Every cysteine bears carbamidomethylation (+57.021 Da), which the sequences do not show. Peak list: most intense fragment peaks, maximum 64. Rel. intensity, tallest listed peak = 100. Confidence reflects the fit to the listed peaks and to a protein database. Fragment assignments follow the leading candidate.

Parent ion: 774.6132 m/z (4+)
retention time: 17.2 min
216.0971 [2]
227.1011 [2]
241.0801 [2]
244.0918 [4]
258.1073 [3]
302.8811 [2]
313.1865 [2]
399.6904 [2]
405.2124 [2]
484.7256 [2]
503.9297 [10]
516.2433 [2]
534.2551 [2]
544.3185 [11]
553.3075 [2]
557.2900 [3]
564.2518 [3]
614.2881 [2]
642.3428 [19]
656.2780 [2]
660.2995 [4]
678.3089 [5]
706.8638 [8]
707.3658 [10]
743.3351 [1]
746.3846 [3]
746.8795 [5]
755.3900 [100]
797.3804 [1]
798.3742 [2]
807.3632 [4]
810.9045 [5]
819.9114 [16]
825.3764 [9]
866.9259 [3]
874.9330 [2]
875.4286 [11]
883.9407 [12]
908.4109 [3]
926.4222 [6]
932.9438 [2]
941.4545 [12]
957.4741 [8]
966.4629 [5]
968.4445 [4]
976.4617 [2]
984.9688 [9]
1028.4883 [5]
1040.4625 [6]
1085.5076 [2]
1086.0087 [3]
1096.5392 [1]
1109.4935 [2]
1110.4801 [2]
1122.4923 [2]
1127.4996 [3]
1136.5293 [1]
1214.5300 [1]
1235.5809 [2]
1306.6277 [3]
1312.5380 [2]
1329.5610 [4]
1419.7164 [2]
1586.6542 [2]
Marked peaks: y5 = 544.32, y10 = 957.47, y11++ +R = 557.29, y13++ +GL = 642.34, y14++ +E = 706.86, y15++ +P = 755.39, y15+++ = 503.93, y16++ +E = 819.91, y17++ +Q = 883.94, y18++ +D = 941.45, y19++ +S = 984.97, y20++ +S = 1028.49, y21++ +N = 1085.51, b3 +KFE = 405.21, b4 +E = 534.26, b6 +GS = 678.31, b7 +F = 825.38, b8 +T = 926.42, b9 +N = 1040.46, b10 +S = 1127.50, b10++ = 564.25, b11 +S = 1214.53, b12 +D = 1329.56, b14 +QE = 1586.65, y11-NH3 = 1096.54, y15-H2O++ = 746.38, y15-NH3++ = 746.88, y16-H2O++ = 810.90, y17-H2O++ = 874.93, y17-NH3++ = 875.43, y18-NH3++ = 932.94, y19-NH3++ = 976.46, b4-H2O = 516.24, b6-H2O = 660.30, b7-H2O = 807.36, b8-H2O = 908.41, b10-H2O = 1109.49, b10-NH3 = 1110.48, b12-NH3 = 1312.54, b12-H2O++ = 656.28, a7 = 797.38, int. TN = 216.10, int. EP = 227.10, int. DQ = 244.09, int. QE = 258.11, int. PEGLR = 553.31, y14++ isotope = 707.37, y21++ isotope = 1086.01
Interpretation: KFEEGSFTNSSDQEPEGLRPSGGDVQAAR, 99%
Chemical formula: C129H199N39O50 | Monoisotopic mass: 3094.4228 Da | Precursor mass error: +0.3 ppm | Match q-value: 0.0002 | Protein: Xin actin-binding repeat-containing protein 1 (Xirp1, O70373) | Taxon: Mus musculus | Neutral mass: 3094.424 Da | Residues the ladder does not order: K1-E3, G5-S6, G17-L18, P20-D24, V25-R29

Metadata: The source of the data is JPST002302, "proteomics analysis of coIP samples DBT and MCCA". Organism of origin: Mus musculus. Conditions of this sample: genotype: wild type; treatment: anti-MCCA antibody pull-down. The digesting enzyme was trypsin. The instrument in this experiment was Q Exactive; ions were fragmented by HCD.